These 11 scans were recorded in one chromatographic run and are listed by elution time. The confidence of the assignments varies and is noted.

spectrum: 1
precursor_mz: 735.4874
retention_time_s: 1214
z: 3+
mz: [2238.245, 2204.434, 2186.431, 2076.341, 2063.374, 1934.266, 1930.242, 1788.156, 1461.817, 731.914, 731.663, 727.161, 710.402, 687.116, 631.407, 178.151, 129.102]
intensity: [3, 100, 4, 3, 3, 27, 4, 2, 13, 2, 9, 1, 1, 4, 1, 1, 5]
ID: KAAKPKAAKPKAAKAKKAAAKK, weak, 55%
Fragment annotation: 129.102: y_1-H2O | 631.407: b_13^2 | 1788.156: b_18 | 1930.242: b_20 | 1934.266: y_19 | 2076.341: y_21 | 2204.434: parent

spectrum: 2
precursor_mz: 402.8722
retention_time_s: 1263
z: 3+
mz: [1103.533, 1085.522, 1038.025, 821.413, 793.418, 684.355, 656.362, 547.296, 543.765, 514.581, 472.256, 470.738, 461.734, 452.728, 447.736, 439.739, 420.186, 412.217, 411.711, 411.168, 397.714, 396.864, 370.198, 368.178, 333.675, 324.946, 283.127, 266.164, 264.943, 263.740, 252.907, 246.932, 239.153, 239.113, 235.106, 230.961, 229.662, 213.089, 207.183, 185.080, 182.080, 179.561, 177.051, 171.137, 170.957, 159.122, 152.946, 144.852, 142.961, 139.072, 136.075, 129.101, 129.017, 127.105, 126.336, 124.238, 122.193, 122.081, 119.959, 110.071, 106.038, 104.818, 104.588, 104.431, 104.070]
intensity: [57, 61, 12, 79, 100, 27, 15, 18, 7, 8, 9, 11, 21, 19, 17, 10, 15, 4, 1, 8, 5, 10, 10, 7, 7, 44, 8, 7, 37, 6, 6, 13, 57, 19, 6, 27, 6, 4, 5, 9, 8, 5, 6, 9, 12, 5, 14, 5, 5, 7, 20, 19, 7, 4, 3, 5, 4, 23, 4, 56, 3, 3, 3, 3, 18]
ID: no peptide assigned

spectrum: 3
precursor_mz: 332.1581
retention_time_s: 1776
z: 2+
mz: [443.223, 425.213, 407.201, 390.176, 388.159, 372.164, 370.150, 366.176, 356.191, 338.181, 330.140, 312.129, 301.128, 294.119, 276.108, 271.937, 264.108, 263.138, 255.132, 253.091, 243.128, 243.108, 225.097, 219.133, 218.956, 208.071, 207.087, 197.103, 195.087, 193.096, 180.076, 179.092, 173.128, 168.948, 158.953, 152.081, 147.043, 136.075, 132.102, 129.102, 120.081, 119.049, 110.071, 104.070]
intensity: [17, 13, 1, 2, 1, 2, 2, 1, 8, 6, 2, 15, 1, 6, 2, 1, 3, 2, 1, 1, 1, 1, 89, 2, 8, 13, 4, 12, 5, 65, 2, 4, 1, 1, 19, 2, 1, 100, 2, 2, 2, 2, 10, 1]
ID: none found

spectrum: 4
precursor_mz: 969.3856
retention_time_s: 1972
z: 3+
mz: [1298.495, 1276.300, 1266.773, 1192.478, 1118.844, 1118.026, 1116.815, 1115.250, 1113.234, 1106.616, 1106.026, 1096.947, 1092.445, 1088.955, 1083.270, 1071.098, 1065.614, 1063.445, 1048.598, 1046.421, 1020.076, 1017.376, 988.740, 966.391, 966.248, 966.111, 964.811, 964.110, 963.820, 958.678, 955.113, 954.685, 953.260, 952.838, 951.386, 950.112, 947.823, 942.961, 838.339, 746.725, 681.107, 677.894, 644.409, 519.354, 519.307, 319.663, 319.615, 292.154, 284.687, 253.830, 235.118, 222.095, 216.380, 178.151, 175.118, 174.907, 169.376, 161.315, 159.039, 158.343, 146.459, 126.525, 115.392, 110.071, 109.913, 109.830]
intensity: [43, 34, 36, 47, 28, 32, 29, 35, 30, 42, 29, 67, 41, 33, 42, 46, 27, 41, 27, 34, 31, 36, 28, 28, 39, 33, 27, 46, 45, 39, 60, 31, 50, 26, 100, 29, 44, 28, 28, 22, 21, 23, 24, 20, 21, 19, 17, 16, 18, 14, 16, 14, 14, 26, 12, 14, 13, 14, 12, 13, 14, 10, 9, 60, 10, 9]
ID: not identified

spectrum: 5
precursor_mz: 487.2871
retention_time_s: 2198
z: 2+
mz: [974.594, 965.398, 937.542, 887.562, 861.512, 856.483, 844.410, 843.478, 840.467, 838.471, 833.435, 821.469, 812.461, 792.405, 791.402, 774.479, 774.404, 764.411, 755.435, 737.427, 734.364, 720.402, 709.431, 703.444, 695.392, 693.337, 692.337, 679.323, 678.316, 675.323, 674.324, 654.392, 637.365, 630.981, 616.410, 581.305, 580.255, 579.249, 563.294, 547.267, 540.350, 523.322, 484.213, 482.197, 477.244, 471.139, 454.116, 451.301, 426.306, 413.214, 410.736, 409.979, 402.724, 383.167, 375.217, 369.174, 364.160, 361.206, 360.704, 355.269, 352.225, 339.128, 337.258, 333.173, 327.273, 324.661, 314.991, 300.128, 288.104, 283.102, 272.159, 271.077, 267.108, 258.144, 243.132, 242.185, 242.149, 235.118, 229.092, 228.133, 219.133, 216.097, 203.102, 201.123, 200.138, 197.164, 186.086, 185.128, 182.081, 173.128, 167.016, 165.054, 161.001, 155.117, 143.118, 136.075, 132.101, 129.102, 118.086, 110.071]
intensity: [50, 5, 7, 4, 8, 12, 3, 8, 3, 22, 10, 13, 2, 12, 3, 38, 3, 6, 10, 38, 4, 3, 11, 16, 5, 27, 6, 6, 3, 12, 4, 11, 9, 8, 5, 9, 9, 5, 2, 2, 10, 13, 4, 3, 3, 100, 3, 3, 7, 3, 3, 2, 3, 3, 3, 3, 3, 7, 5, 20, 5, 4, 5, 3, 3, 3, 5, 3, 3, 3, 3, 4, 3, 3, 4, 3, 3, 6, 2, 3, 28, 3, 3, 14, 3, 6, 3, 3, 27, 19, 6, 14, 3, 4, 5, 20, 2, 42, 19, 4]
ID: KLIANNTTV, very strong, 98%
Precursor error: -0.8 ppm | Explained intensity: 25% | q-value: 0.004
Fragment annotation: 118.086: y_1 | 201.123: y_2-H2O | 219.133: y_2 | 242.185: b_2 | 300.128: ANN internal | 327.273: a_3 | 337.258: b_3-H2O | 355.269: b_3 | 413.214: IANN internal | 426.306: b_4 | 523.322: b_5-NH3 | 540.350: b_5 | 637.365: b_6-NH3 | 654.392: b_6 | 737.427: b_7-H2O | 755.435: b_7 | 838.471: b_8-H2O | 856.483: b_8
Probably mixed in: AAVDRTTEL (2+, m/z 488.26): 132.101: y_1 | 242.149: b_3 | 734.364: y_6 | 833.435: y_7 | 844.410: b_8

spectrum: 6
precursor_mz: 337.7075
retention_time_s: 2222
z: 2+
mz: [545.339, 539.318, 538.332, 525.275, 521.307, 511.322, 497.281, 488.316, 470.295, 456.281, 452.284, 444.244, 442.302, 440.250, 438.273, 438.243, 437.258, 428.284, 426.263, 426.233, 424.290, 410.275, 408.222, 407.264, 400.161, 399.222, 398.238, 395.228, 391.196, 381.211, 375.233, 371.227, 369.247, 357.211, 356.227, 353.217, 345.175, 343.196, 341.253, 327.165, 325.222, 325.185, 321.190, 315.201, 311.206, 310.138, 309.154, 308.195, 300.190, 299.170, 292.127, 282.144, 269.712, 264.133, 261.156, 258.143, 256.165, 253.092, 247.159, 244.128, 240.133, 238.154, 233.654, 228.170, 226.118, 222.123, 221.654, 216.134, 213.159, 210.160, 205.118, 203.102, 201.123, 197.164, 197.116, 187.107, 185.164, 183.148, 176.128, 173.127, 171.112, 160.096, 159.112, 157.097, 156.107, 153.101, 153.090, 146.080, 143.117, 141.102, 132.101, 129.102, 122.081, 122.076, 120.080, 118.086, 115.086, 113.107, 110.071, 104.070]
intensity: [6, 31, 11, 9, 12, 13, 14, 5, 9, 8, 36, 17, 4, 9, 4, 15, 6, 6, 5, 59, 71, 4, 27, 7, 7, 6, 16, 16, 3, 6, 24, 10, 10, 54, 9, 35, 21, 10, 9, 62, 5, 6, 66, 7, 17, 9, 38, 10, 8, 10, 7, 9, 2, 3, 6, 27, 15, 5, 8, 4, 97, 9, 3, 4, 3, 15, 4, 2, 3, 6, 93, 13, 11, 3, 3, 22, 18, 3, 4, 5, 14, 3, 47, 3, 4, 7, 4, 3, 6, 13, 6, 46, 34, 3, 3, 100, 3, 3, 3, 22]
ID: unassigned

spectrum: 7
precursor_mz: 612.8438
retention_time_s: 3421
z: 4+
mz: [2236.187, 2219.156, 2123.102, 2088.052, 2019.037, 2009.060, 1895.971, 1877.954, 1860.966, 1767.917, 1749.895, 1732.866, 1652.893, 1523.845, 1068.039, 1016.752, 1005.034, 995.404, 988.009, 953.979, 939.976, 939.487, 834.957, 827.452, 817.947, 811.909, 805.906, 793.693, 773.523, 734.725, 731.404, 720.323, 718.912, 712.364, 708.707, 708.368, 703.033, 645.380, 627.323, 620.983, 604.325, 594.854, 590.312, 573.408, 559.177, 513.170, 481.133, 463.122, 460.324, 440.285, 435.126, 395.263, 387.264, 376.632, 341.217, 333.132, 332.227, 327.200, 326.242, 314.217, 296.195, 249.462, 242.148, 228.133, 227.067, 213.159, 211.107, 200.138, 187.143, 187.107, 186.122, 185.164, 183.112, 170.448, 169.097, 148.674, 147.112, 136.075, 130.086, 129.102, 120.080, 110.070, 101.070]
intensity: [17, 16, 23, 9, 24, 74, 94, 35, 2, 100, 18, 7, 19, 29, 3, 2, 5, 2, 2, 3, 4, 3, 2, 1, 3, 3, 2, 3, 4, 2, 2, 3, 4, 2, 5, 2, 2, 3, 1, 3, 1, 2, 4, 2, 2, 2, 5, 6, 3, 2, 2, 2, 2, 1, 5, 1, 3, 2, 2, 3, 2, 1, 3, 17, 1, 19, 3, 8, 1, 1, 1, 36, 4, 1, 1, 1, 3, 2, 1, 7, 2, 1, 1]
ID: LVLNLQDESFTRGSDSLIKGKK, very strong, 99%
Precursor error: +3.1 ppm | Explained intensity: 82% | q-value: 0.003
Fragment annotation: 101.070: immonium Q | 120.080: immonium F | 129.102: y_1-H2O | 130.086: y_1-NH3 | 147.112: y_1 | 185.164: a_2 | 186.122: KG internal | 200.138: LN-CO internal | 213.159: b_2 | 228.133: LN internal | 242.148: LQ internal | 314.217: y_3-H2O | 326.242: b_3 | 327.200: VLN internal | 332.227: y_3 | 341.217: LNL internal | 387.264: y_7^2 | 440.285: b_4 | 460.324: y_4 | 573.408: y_5 | 594.854: y_11^2 | 645.380: y_12^2 | 708.368: y_19^3 | 708.707: y_19^3 isotope | 718.912: y_13^2 | 773.523: y_7 | 817.947: y_15-H2O^2 | 939.487: y_17-H2O^2 | 939.976: y_17-NH3^2 | 1005.034: y_18^2 | 1523.845: y_14 | 1652.893: y_15 | 1749.895: y_16-H2O | 1767.917: y_16 | 1877.954: y_17-H2O | 1895.971: y_17 | 2009.060: y_18 | 2123.102: y_19 | 2219.156: y_20-NH3 | 2236.187: y_20

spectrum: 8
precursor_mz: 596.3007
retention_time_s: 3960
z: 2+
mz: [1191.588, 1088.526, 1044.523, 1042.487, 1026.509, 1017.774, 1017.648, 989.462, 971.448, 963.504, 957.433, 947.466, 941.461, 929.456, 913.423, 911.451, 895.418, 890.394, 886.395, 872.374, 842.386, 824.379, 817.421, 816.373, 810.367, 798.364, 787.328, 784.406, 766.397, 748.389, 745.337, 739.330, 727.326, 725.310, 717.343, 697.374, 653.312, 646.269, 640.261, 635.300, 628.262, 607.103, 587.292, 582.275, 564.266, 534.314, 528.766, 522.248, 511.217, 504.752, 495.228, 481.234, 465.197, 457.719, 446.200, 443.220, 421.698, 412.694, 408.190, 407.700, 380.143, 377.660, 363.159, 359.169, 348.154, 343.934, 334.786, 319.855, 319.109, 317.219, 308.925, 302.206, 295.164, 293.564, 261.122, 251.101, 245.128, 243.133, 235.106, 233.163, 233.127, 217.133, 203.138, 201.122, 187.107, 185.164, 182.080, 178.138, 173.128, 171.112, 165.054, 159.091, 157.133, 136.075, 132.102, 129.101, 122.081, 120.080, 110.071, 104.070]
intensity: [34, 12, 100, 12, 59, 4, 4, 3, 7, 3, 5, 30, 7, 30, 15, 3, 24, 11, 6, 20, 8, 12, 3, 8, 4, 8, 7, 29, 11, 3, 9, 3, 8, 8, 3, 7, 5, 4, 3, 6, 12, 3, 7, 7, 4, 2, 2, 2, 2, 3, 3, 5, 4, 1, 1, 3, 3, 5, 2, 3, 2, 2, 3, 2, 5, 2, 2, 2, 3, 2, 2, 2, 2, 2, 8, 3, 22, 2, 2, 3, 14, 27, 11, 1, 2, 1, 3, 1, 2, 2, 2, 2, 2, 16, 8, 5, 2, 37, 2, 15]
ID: unidentified

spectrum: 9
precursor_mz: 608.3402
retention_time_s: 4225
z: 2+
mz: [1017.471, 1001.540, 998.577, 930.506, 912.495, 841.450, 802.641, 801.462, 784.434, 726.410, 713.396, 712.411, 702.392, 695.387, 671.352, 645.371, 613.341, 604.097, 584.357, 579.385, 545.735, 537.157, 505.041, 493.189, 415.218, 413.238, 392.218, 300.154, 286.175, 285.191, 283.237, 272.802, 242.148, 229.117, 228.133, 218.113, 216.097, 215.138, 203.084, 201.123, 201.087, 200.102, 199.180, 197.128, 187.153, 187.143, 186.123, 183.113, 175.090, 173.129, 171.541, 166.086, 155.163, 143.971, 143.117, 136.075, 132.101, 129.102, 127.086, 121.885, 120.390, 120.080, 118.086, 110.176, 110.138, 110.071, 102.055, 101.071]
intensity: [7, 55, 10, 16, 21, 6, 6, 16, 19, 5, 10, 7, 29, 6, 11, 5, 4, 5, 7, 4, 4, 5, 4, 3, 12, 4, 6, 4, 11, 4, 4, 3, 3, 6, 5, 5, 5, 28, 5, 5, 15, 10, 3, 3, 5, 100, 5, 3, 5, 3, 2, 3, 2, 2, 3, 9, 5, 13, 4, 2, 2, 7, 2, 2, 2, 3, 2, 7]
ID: TIAEVGKWLQA, very strong, 98%
Precursor error: -0.1 ppm | Explained intensity: 65% | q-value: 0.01
Fragment annotation: 101.071: immonium Q | 102.055: immonium E | 186.123: GK internal | 187.143: a_2 | 197.128: b_2-H2O | 200.102: y_2-H2O | 201.087: y_2-NH3 | 201.123: EV-CO internal | 215.138: b_2 | 218.113: y_2 | 229.117: EV internal | 242.148: LQ internal | 285.191: VGK internal | 286.175: b_3 | 300.154: AEV internal | 413.238: IAEV internal | 415.218: b_4 | 645.371: y_5 | 702.392: y_6 | 784.434: y_7-NH3 | 801.462: y_7 | 912.495: y_8-H2O | 930.506: y_8 | 1001.540: y_9

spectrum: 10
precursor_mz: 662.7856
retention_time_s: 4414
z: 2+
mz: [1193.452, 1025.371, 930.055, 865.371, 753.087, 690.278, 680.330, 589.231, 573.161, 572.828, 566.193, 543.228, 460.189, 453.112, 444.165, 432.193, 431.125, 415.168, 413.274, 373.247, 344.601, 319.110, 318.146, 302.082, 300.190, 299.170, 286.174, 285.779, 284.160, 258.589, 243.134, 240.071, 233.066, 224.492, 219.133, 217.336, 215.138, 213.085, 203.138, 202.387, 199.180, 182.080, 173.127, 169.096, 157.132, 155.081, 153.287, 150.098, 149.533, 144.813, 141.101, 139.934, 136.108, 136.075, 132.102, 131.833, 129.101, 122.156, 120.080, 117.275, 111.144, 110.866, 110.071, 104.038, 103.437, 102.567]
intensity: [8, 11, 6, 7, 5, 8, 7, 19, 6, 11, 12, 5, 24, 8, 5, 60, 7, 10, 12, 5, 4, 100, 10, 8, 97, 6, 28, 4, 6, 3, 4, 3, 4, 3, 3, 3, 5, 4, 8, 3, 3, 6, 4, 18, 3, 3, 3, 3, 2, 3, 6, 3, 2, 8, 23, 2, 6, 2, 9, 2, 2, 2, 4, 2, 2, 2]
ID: none found

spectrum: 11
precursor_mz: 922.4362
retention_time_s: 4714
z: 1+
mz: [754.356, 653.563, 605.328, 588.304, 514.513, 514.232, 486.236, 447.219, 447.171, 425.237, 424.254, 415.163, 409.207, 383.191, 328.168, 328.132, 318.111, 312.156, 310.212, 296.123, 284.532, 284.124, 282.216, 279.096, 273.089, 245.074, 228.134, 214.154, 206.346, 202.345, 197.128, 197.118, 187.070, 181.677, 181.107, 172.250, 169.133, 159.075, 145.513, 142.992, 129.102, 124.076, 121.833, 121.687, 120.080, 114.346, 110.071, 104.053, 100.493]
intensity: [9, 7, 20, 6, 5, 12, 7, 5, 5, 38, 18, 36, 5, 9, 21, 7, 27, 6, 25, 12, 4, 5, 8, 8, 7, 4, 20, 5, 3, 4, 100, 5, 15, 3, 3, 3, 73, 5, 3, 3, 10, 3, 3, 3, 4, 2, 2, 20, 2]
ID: DAMPVINY, strong, 95%
Precursor error: +2.5 ppm | Explained intensity: 37% | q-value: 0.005
Fragment annotation: 104.053: immonium M | 159.075: a_2 | 187.070: b_2 | 296.123: y_2 | 310.212: PVI internal | 318.111: b_3 | 328.168: MPV internal | 409.207: y_3 | 415.163: b_4 | 424.254: PVIN internal | 486.236: a_5 | 514.232: b_5 | 588.304: y_5-NH3 | 605.328: y_5

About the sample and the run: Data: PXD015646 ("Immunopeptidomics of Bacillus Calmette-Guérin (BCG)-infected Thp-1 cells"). No digest: the peptides were measured without adding a protease. Data acquired on Orbitrap Fusion Lumos.